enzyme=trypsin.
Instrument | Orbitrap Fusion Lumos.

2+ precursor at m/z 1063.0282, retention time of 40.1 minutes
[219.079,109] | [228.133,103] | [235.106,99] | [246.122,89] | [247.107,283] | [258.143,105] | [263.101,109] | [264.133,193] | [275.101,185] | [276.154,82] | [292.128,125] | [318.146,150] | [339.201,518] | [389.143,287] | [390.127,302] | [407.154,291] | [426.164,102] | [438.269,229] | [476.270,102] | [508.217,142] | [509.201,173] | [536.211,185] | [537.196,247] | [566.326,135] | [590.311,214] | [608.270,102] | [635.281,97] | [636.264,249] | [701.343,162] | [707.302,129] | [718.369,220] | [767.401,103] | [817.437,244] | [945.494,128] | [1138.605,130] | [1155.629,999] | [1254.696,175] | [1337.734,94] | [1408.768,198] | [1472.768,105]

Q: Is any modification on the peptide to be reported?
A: Yes, the following: oxidation on M7.

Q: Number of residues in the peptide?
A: 18 residues.

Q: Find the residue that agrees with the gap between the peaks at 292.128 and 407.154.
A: gap=115.026; residue=aspartate (D); residue mass=115.027

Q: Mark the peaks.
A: y2 +EK at 276.154; y4 +SI at 476.270; y5 +N at 590.311; y6 +Q at 718.369; y7 +V at 817.437; y8 +Q at 945.494; y10 +PL at 1155.629; y11 +V at 1254.696; y13 +AM(ox) at 1472.768; b2 +QY at 292.128; b3 +D at 407.154; y2-H2O at 258.143; y6-NH3 at 701.343; y10-NH3 at 1138.605; y12-CH4SO at 1337.734; y13-CH4SO at 1408.768; b2-NH3 at 275.101; b3-H2O at 389.143; b3-NH3 at 390.127; b4-H2O at 536.211; b4-NH3 at 537.196; b5-H2O at 635.281; b5-NH3 at 636.264; b6-NH3 at 707.302; a2 at 264.133; int AM(ox) at 219.079; int QV at 228.133; int DF-CO at 235.106; int DF at 263.101; int VAM(ox) at 318.146; int PLQ at 339.201; int YDF at 426.164; int VPLQ at 438.269; int PLQVQ at 566.326

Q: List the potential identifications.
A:
1) QYDFVAM(ox)VPLQVQNSIEK	99%